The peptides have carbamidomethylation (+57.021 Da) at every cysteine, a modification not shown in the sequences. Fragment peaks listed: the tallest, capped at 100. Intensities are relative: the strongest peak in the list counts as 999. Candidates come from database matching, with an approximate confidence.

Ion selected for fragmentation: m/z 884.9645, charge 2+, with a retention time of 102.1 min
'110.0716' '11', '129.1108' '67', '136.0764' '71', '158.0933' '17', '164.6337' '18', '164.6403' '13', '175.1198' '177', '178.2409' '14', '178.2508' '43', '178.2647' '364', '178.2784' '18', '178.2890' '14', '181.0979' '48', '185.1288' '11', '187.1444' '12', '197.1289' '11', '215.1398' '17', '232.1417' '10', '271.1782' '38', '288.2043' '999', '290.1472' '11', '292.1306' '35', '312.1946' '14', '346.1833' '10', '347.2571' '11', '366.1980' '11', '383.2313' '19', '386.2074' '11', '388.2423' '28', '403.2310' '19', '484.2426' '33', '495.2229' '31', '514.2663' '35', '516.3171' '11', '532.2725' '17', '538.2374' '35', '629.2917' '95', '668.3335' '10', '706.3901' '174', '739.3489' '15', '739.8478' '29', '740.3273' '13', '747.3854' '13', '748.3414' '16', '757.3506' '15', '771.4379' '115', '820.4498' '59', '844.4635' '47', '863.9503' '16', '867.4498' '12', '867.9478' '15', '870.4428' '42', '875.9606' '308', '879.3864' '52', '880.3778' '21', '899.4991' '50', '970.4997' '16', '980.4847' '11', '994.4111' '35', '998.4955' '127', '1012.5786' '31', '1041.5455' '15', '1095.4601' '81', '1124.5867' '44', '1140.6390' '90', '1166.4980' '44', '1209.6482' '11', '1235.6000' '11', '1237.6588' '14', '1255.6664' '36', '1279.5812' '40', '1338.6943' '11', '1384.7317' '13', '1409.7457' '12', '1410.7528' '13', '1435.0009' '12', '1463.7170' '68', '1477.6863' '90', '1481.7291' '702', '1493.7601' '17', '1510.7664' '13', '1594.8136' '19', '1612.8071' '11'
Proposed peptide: ELDRDQIQPASLDLR
How sure: 0.99
Other contenders: none
Modified residues: none
Formula: C74H125N23O27
Calculated monoisotopic mass: 1767.9115 Da
Share of listed intensity explained: 67%
Organism: Rhizobium etli
Measured neutral mass: 1767.914 Da
Labelled peaks: {"y1-NH3": 158.0933, "y1": 175.1198, "a2": 215.1398, "y2-NH3": 271.1782, "y2": 288.2043, "y3-NH3": 386.2074, "y3": 403.2310, "int. PASLD": 484.2426, "b4": 514.2663, "y4": 516.3171, "b5": 629.2917, "y12++": 706.3901, "b6-NH3": 740.3273, "b6": 757.3506, "y7": 771.4379, "y14++": 820.4498, "b7": 870.4428, "precursor-H2O++": 875.9606, "y8": 899.4991, "a8": 970.4997, "b8-H2O": 980.4847, "b8": 998.4955, "y9": 1012.5786, "y10": 1140.6390, "b11-H2O": 1235.6000, "y11-H2O": 1237.6588, "y11": 1255.6664, "b13-H2O": 1463.7170, "b13": 1481.7291, "b14": 1594.8136}

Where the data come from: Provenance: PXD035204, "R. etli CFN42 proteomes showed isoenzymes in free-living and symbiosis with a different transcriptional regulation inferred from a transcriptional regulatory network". This sample is of Rhizobium etli CFN 42 origin. Digestion: trypsin. Acquisition details: instrument LTQ, fragmentation HCD.